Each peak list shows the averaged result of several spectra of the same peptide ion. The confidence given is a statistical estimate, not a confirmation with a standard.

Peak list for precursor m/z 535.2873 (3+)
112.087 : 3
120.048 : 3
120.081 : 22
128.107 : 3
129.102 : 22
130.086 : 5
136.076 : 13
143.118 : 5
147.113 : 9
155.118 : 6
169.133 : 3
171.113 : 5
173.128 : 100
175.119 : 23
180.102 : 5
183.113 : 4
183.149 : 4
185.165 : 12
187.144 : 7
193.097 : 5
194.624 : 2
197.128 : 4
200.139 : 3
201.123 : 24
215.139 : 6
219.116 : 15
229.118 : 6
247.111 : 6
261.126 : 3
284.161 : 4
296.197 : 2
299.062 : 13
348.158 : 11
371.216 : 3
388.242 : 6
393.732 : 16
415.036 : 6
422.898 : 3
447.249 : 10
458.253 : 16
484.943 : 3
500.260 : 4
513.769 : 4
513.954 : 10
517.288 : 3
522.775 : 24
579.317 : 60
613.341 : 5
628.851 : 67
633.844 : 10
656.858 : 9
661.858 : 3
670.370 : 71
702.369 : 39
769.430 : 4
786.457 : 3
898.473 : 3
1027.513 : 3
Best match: SLM(ox)VLEEGVIEGRR (99%)
PTMs: oxidation on M3
Share of listed intensity explained: 72%
Protein's organism: Escherichia coli
Peak labels:
imm(R-NH3) 112.087
a2 173.128
y1 175.119
b2-H2O 183.113
y3 2+ 194.624
b2 201.123
internal M(ox)V-CO 219.116
internal M(ox)V 247.111
internal LM(ox) 261.126
b3-CH4SO 284.161
b3 348.158
y3-NH3 371.216
y3 388.242
y7 2+ 393.732
y8 2+ 458.253
y4-NH3 500.260
y9-H2O 2+ 513.769
precursor-CH4SO 3+ 513.954
y4 517.288
y9 2+ 522.775
y10 2+ 579.317
y5-NH3 613.341
y11 2+ 628.851
y12-CH4SO 2+ 670.370
y12 2+ 702.369
y7-NH3 769.430
y7 786.457
y8-NH3 898.473
y9-NH3 1027.513

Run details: Sampled organism(s): Escherichia coli. The method of fragmentation was HCD.